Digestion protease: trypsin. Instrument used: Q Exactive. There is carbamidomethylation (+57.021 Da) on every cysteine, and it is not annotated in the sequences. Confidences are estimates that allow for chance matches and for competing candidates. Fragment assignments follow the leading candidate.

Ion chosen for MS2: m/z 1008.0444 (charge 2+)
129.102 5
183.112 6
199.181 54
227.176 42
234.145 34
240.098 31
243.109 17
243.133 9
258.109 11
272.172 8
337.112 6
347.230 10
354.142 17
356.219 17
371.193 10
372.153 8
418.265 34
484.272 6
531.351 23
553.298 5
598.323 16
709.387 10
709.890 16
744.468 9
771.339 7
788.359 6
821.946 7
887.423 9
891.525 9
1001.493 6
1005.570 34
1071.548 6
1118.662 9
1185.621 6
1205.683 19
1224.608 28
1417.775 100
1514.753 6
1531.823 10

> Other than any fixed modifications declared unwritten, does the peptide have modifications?
No, there is none to report.

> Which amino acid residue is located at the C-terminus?
K (lysine).

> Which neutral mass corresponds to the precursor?
Computed: 2014.074 Da. Method: (m/z − 1.00728) × 2.

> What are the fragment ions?
129.102 = y1-H2O; 199.181 = a2; 227.176 = b2; 234.145 = y2; 240.098 = int. EQ-H2O; 243.109 = int. QN; 243.133 = int. IE; 258.109 = int. EQ; 347.230 = y3; 354.142 = int. EQN-H2O; 356.219 = b3; 371.193 = int. IEQ; 372.153 = int. EQN; 418.265 = y4; 484.272 = b4; 531.351 = y5; 598.323 = b5; 709.387 = y13^2; 709.890 = y13^2 M+1; 744.468 = y7; 891.525 = y8; 1005.570 = y9; 1118.662 = y10; 1205.683 = y11; 1417.775 = y13; 1531.823 = y14

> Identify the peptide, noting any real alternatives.
- IIEQNPDSINFNVIAISK, firm, 99%

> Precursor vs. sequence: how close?
Taking 1008.0440 as the calculated m/z, the error equals +0.4 ppm.

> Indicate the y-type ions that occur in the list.
y2, y3, y4, y5, y7, y8, y9, y10, y11, y13 and y14.

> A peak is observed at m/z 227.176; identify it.
m/z 227.176: b2, the first 2 residues (II), charge 1+.

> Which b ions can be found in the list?
b2, b3, b4 and b5.